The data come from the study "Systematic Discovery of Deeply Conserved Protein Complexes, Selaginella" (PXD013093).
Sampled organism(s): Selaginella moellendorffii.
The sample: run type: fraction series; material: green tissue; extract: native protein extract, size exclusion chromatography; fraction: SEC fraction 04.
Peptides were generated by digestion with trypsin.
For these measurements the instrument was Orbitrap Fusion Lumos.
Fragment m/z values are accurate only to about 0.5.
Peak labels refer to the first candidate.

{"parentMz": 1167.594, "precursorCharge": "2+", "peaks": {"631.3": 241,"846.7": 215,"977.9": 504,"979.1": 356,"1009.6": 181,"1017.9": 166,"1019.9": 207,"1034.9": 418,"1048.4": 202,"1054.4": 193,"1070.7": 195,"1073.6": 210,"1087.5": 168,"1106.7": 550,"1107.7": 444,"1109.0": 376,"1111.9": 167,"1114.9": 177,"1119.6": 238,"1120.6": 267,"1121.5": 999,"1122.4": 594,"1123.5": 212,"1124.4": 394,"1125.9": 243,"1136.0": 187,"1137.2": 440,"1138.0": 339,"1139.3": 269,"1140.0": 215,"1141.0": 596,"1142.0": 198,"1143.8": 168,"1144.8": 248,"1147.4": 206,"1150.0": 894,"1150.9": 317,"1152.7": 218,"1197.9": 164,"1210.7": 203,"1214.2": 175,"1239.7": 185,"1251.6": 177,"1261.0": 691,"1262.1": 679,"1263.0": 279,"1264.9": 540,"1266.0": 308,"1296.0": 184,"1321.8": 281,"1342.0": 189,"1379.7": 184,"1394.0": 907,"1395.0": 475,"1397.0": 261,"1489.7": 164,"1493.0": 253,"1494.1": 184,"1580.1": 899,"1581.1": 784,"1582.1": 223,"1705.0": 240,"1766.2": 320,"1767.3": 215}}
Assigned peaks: 846.7: y8 | 977.9: y9 +M | 1106.7: y10 +E | 1264.9: y12 +SA | 1394.0: y13 +E | 1493.0: y14 +V | 1580.1: y15 +S | 1766.2: y17 +SV | 1070.7: b10 | 1705.0: b16 | 1140.0: b11-H2O | 979.1: y9 isotope | 1107.7: y10 isotope | 1266.0: y12 isotope | 1395.0: y13 isotope | 1494.1: y14 isotope | 1581.1: y15 isotope | 1767.3: y17 isotope
Interpretation: IINDISVSVESAEMDTEGLIAK, probability 90%
Molecular formula: C99H168N24O38S
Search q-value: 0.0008
Source protein: ACT domain-containing protein (SELMODRAFT_101399, D8RTC8)
Location: 152-173
Residues the ladder does not order: I1-I5, S6-V7, S11-A12, D15-T16, E17-K22